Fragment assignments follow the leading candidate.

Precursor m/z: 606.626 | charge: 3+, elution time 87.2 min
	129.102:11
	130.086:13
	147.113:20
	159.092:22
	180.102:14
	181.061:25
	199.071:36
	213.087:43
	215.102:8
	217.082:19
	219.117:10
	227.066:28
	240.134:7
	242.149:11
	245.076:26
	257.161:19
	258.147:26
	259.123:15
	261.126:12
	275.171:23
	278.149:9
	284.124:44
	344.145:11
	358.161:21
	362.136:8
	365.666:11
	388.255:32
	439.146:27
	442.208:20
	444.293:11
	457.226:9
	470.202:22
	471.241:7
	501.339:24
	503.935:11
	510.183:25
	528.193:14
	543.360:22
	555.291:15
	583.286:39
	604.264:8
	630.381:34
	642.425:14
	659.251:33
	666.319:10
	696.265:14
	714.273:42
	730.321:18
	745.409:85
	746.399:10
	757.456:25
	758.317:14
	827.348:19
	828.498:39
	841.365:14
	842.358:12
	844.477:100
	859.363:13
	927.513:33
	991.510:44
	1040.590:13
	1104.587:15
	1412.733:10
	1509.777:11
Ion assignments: 147.113: y1 +K, 275.171: y2 +Q, 388.255: y3 +L, 501.339: y4 +I, 630.381: y5 +E, 745.409: y6 +D, 844.477: y7 +V, 991.510: y8 +M[+15.9949], 1104.587: y9 +L, 245.076: b2 +ED, 528.193: b5 +PDA, 714.273: b6 +W, 827.348: b7 +L, 129.102: y1-H2O, 130.086: y1-NH3, 257.161: y2-H2O, 258.147: y2-NH3, 927.513: y8-CH4SO, 1040.590: y9-CH4SO, 1412.733: y12-CH4SO, 227.066: b2-H2O, 439.146: b4-H2O, 510.183: b5-H2O, 696.265: b6-H2O, 217.082: a2, 213.087: internal DP, 215.102: internal VD, 242.149: internal LQ, 261.126: internal LM[+15.9949], 284.124: internal PDA, 344.145: internal VDE, 358.161: internal DEI, 362.136: internal M[+15.9949]VD, 457.226: internal VDEI, 470.202: internal PDAW, 471.241: internal DEIL, 583.286: internal PDAWL, 730.321: internal PDAWLM[+15.9949], 159.092: imm. W
Assignment: EDPDAWLM[+15.9949]VDEILQK
P(correct): 99%
Bond coverage: 11 of 14
Protein's organism: Sordaria macrospora

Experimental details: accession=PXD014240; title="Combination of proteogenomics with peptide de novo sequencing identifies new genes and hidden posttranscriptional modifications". The specimen is from Sordaria macrospora. Experimental condition: strain: R19027 (wild type); genotype: wild type; genome: PRJNA391581; material: mycelium; time: 7 days; medium: BMM liquid medium; method: trypsin digestion, pH 8. The protease here was trypsin.